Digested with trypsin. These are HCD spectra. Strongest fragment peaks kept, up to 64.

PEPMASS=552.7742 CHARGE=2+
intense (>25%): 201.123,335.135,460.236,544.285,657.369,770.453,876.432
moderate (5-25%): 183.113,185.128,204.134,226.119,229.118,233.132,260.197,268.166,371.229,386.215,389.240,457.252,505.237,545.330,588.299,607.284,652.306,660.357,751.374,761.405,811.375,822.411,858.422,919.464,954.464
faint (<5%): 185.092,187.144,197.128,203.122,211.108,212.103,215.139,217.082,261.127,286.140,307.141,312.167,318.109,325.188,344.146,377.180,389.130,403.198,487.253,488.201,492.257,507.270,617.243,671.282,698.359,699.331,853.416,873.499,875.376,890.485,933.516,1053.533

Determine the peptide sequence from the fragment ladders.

The neutral mass calculated from the precursor m/z 552.7742 and charge 2+ is 1103.534 Da.

y ions: C-terminus first, starting mass water plus a proton (19.018):
y2 260.197: +241.179 = possibly K + L/I (order not shown)
y3 389.240: +129.043 = E
y 545.330: +156.090 = possibly R, or G + V (order not shown)
y 660.357: +115.027 = D
y 761.405: +101.048 = T
y 876.432: +115.027 = D
Subtract the last y ion from the whole peptide (MH+): 228.11 = possibly D + L/I, or E + V, or M + P (order not shown)

Start at 1.007 (a proton) and follow the b series from the N-terminus:
b2 229.118: +228.111 = possibly D + L/I, or E + V, or M + P (order not shown)
b3 344.146: +115.028 = D
b 617.243: +273.097 = possibly S + W (order not shown)

b 617.243 plus y 545.330 differs from the neutral mass plus two protons by 57.02 = G
b 617.243 plus y 389.240 differs from the neutral mass plus two protons by 99.07 = V

Together the steps give <gap 228.111>DTDGVE<gap 241.179>, with each open stretch written as its mass.

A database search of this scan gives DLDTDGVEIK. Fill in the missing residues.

DL weighs 228.111, for the gap of 228.111.
IK weighs 241.179, for the gap of 241.179.
Total: 1103.535 Da calculated, 1103.534 Da from the precursor.

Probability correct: 99%
Annotation: 201.123 [a2]; 211.108 [b2-H2O]; 229.118 [b2]; 260.197 [y2]; 286.140 [internal GVE]; 344.146 [b3]; 371.229 [y3-H2O]; 389.130 [internal DTDG]; 389.240 [y3]; 545.330 [y5]; 617.243 [b6]; 660.357 [y6]; 761.405 [y7]; 858.422 [y8-H2O]; 876.432 [y8]
Looks chimeric with: LAPAVFQSDR, charge 2, m/z 552.30; its peaks: 185.128 [b2]; 377.180 [y3]; 505.237 [y4]; 652.306 [y5]; 751.374 [y6]; 822.411 [y7]; 919.464 [y8]